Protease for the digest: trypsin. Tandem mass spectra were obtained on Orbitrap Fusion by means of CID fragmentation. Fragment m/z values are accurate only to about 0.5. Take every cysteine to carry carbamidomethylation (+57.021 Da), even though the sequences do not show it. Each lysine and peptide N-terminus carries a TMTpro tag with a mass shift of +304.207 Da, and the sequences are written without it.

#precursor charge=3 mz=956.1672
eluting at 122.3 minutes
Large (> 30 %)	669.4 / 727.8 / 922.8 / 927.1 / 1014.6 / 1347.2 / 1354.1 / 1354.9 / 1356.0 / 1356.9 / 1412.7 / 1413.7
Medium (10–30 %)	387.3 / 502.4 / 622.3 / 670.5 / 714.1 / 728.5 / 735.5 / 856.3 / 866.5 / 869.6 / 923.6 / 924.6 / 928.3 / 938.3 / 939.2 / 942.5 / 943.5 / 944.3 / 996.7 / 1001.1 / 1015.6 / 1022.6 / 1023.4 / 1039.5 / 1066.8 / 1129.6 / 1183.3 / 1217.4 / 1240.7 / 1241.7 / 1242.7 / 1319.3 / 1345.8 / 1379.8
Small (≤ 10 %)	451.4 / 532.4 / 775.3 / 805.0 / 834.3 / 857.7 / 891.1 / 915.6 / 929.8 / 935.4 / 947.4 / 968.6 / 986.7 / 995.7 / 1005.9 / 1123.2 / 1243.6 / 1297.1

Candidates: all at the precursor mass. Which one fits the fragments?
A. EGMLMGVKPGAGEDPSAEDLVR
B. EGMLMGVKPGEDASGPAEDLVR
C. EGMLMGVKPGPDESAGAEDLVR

B fits best. Number of matched b and y ions: 19 for A, 25 for B and 18 for C.

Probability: 99%
Peaks accounted for: 387.3 = y3 | 502.4 = y4 | 943.5 = y9 | 1014.6 = y10 | 1129.6 = y11 | 1412.7 = y14 | 922.8 = y15(2+) | 1001.1 = y17(2+) | 1066.8 = y18(2+) | 1123.2 = y19(2+) | 1217.4 = y21(2+) | 622.3 = b3 | 735.5 = b4 | 866.5 = b5 | 1022.6 = b7 | 727.8 = b8(2+) | 805.0 = b10(2+) | 869.6 = b11(2+) | 927.1 = b12(2+) | 1005.9 = b14(2+) | 1183.3 = b18(2+) | 1240.7 = b19(2+) | 1297.1 = b20(2+) | 1015.6 = y10 iso1 | 1023.4 = b7 iso1 | 1413.7 = y14 iso1